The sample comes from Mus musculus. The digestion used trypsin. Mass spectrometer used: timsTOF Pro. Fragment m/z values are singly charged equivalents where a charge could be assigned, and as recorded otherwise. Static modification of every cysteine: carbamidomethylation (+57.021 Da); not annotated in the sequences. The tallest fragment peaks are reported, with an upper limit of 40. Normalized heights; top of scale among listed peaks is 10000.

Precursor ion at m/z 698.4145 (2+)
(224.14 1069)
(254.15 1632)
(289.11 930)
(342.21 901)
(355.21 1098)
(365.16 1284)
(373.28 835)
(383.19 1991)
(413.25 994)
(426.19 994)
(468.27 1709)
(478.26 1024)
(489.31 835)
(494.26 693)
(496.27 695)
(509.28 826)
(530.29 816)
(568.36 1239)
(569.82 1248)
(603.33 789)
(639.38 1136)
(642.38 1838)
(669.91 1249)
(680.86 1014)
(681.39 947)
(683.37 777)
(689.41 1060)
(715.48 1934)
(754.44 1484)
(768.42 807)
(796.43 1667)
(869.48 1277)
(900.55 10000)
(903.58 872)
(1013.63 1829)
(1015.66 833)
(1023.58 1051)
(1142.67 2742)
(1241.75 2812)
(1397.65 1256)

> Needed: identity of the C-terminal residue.
Lysine [K].

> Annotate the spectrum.
254.15,b3
373.28,y3
383.19,b4
413.25,int(IWL)
478.26,b5-H2O
496.27,b5
669.91,y11^2+
689.41,prec-H2O^2+
900.55,y7
1013.63,y8
1142.67,y9
1241.75,y10

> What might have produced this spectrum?
1) GPVEIWLLDLLK | near certain

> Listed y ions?
y3, y7, y8, y9, y10 and y11.